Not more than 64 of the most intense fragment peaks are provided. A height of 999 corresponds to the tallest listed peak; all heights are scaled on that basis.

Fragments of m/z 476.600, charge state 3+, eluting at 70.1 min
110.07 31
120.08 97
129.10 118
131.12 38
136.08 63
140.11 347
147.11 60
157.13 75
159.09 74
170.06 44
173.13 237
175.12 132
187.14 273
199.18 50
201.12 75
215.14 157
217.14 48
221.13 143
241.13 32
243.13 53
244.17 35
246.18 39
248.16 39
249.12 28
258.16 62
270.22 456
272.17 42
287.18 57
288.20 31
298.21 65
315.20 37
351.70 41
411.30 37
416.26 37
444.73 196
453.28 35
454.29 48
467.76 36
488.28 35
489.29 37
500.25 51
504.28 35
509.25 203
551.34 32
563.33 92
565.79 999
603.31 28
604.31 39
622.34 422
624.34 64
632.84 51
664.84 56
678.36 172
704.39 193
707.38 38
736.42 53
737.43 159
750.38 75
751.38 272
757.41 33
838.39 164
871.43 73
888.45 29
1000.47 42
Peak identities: {"157.13": "a1", "175.12": "y1", "215.14": "LE-CO internal", "243.13": "LE internal", "270.22": "a2", "287.18": "y4++", "288.20": "y2", "298.21": "b2", "351.70": "y5++", "411.30": "b3", "444.73": "y7++", "500.25": "y8-H2O++", "509.25": "y8++", "565.79": "y9++", "622.34": "y10++", "871.43": "y7-NH3", "888.45": "y7", "1000.47": "y8-NH3"}
Proposed peptides:
1. K[Propionyl]LLEGEEERLR	fairly high
Modified residues: propionylation on K1
Molecular formula: C61H106N18O21
Matched intensity: 45%
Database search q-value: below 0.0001
Precursor neutral mass: 1426.778 Da
Residues the ladder does not order: G5-E6, E8-R9

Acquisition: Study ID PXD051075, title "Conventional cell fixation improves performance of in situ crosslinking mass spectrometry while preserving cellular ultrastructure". The study covers Escherichia coli and Homo sapiens. Sample conditions: strain: A549; material: cells; treatment: no fixation; dose: 1 mM labeling reagent; time: 30 min labeling; medium: Ham's F-12K with 10% FBS. Proteolysis: trypsin. The fragmentation method was HCD, and the measurements were made on Orbitrap Eclipse.